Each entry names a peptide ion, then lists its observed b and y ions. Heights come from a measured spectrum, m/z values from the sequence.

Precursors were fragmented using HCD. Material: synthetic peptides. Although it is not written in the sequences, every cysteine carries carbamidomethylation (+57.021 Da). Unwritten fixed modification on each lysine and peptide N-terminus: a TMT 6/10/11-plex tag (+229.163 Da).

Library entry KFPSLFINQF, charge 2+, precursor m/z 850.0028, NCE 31
[166.09,2%] "y1"
[294.14,6%] "y2"
[408.19,6%] "y3"
[516.34,30%] "b5++"
[521.27,2%] "y4"
[587.43,15%] "b1"
[589.87,100%] "b6++"
[646.41,54%] "b7++"
[703.43,68%] "b8++"
[734.50,18%] "b2"
[767.46,48%] "b9++"
[918.58,7%] "b4"
[965.51,3%] "y8"
[1031.67,21%] "b5"
[1112.58,2%] "y9"
[1178.73,40%] "b6"
[1291.82,26%] "b7"
[1405.86,17%] "b8"

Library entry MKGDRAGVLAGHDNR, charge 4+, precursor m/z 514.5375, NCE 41
[175.12,33%] "y1"
[271.13,7%] "y4++"
[289.16,100%] "y2"
[299.64,4%] "y5++"
[335.16,3%] "y6++"
[349.54,4%] "b5+++"
[361.21,2%] "b1"
[404.19,9%] "y3"
[425.25,4%] "b8+++"
[445.76,15%] "b4++"
[462.95,6%] "b9+++"
[486.63,4%] "b10+++"
[505.63,17%] "b11+++"
[541.25,4%] "y4"
[551.32,9%] "b12+++"
[583.31,7%] "y11++"
[587.84,4%] "b7++"
[589.66,25%] "b13+++"
[598.27,16%] "y5"
[627.68,8%] "b14+++"
[637.38,10%] "b8++"
[669.31,15%] "y6"
[693.92,11%] "b9++"
[729.44,9%] "b10++"
[757.95,21%] "b11++"
[782.39,6%] "y7"

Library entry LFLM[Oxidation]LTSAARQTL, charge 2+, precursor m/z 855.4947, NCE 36
[132.10,3%] "y1"
[233.15,3%] "y2"
[343.25,100%] "b1"
[361.21,4%] "y3"
[490.32,69%] "b2"
[517.31,9%] "y4"
[588.35,10%] "y5"
[603.41,45%] "b3"
[659.38,13%] "y6"
[675.39,10%] "b10++"
[746.42,21%] "y7"
[750.44,14%] "b4"
[847.46,28%] "y8"
[863.53,7%] "b5"
[960.55,27%] "y9"
[964.57,4%] "b6"
[1107.58,4%] "y10"
[1122.64,3%] "b8"
[1220.67,5%] "y11"
[1367.74,6%] "y12"

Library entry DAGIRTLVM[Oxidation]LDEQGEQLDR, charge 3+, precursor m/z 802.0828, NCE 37
[175.12,100%] "y1"
[290.15,8%] "y2"
[345.20,27%] "b1"
[371.72,15%] "b5++"
[403.23,8%] "y3"
[416.23,8%] "b2"
[422.25,6%] "b6++"
[473.26,11%] "b3"
[478.79,11%] "b7++"
[528.32,18%] "b8++"
[531.29,24%] "y4"
[586.34,15%] "b4"
[601.84,11%] "b9++"
[658.38,5%] "b10++"
[660.33,5%] "y5"
[715.90,24%] "b11++"
[717.35,23%] "y6"
[742.44,2%] "b5"
[780.42,34%] "b12++"
[844.45,8%] "b13++"
[845.41,16%] "y7"
[872.96,3%] "b14++"
[937.48,8%] "b15++"
[974.45,39%] "y8"
[1001.51,3%] "b16++"
[1030.53,3%] "y18++"
[1055.64,3%] "b8"
[1089.48,16%] "y9"
[1115.56,5%] "b18++"
[1202.56,10%] "y10"

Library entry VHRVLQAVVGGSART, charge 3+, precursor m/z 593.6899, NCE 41
[120.07,37%] "y1"
[311.70,42%] "b3++"
[329.24,49%] "b1"
[361.24,7%] "b4++"
[417.78,25%] "b5++"
[466.30,15%] "b2"
[481.81,61%] "b6++"
[491.26,13%] "y5"
[517.33,100%] "b7++"
[548.28,64%] "y6"
[566.86,68%] "b8++"
[616.40,36%] "b9++"
[644.91,22%] "b10++"
[647.35,60%] "y7"
[673.42,39%] "b11++"
[716.93,17%] "b12++"
[725.92,18%] "y14++"
[746.42,24%] "y8"
[817.45,28%] "y9"
[1033.65,9%] "b7"
[1058.60,14%] "y11"
[1157.66,13%] "y12"

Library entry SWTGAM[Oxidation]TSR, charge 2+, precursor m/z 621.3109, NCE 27
[175.12,100%] "y1"
[262.15,34%] "y2"
[317.20,99%] "b1"
[363.20,13%] "y3"
[503.28,43%] "b2"
[604.33,49%] "b3"
[638.29,25%] "y6"
[661.35,11%] "b4"
[732.39,35%] "b5"
[739.34,27%] "y7"
[879.42,19%] "b6"
[925.42,27%] "y8"
[980.47,16%] "b7"
[1067.50,14%] "b8"

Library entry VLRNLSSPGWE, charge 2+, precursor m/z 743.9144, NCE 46
[148.06,11%] "y1"
[329.24,100%] "b1"
[334.14,18%] "y2"
[391.16,3%] "y3"
[413.28,5%] "b5++"
[442.32,56%] "b2"
[456.80,10%] "b6++"
[488.21,20%] "y4"
[500.31,9%] "b7++"
[548.84,2%] "b8++"
[577.35,5%] "b9++"
[598.42,16%] "b3"
[712.47,13%] "b4"
[825.55,2%] "b5"
[912.58,6%] "b6"
[999.61,6%] "b7"
[1045.51,2%] "y9"
[1096.67,5%] "b8"
[1158.59,2%] "y10"

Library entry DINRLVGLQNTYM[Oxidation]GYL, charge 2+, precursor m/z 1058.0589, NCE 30
[295.17,7%] "y2"
[345.20,45%] "b1"
[458.28,10%] "b2"
[499.22,10%] "y4"
[619.87,14%] "b9++"
[662.29,7%] "y5"
[676.90,19%] "b10++"
[727.42,57%] "b11++"
[728.43,15%] "b4"
[808.95,100%] "b12++"
[841.51,15%] "b5"
[877.38,5%] "y7"
[882.47,78%] "b13++"
[910.98,52%] "b14++"
[940.58,51%] "b6"
[992.51,87%] "b15++"
[997.60,8%] "b7"
[1110.68,26%] "b8"
[1175.54,5%] "y10"
[1238.74,24%] "b9"
[1352.78,12%] "b10"
[1453.83,7%] "b11"
[1616.90,12%] "b12"
[1770.92,6%] "y15"

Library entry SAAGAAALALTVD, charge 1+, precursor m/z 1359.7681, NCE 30
[317.20,5%] "b1"
[388.24,11%] "b2"
[459.28,15%] "b3"
[516.30,13%] "b4"
[587.34,33%] "b5"
[658.37,52%] "b6"
[729.41,88%] "b7"
[842.49,86%] "b8"
[913.53,100%] "b9"
[1026.61,44%] "b10"
[1127.66,22%] "b11"

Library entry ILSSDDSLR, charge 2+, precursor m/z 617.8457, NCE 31
[175.12,42%] "y1"
[288.20,4%] "y2"
[343.25,42%] "b1"
[375.24,100%] "y3"
[456.34,20%] "b2"
[490.26,63%] "y4"
[543.37,7%] "b3"
[605.29,3%] "y5"
[630.40,6%] "b4"
[692.32,6%] "y6"
[745.43,61%] "b5"
[779.35,20%] "y7"
[860.46,80%] "b6"
[892.44,46%] "y8"
[947.49,35%] "b7"
[1060.57,17%] "b8"

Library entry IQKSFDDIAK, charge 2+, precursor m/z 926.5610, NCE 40
[343.25,56%] "b1"
[376.28,82%] "y1"
[447.31,46%] "y2"
[471.31,34%] "b2"
[560.40,68%] "y3"
[646.87,28%] "b7++"
[675.42,42%] "y4"
[790.45,13%] "y5"
[828.57,33%] "b3"
[937.52,14%] "y6"
[1024.55,25%] "y7"
[1177.70,57%] "b6"
[1292.73,100%] "b7"

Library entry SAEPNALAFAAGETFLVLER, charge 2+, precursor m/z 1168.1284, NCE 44
[175.12,56%] "y1"
[304.16,8%] "y2"
[317.20,79%] "b1"
[388.24,74%] "b2"
[417.25,12%] "y3"
[516.31,9%] "y4"
[517.28,100%] "b3"
[614.33,14%] "b4"
[629.40,8%] "y5"
[728.38,40%] "b5"
[776.47,10%] "y6"
[799.41,49%] "b6"
[877.51,17%] "y7"
[912.50,23%] "b7"
[983.54,25%] "b8"
[1006.56,3%] "y8"
[1063.58,8%] "y9"
[1130.60,8%] "b9"
[1134.62,8%] "y10"
[1201.64,5%] "b10"
[1205.65,11%] "y11"
[1272.68,2%] "b11"
[1329.70,1%] "b12"
[1352.72,11%] "y12"
[1423.76,13%] "y13"
[1536.84,7%] "y14"
[1607.88,4%] "y15"
[1721.92,1%] "y16"
[1818.97,11%] "y17"
[1819.94,7%] "b16"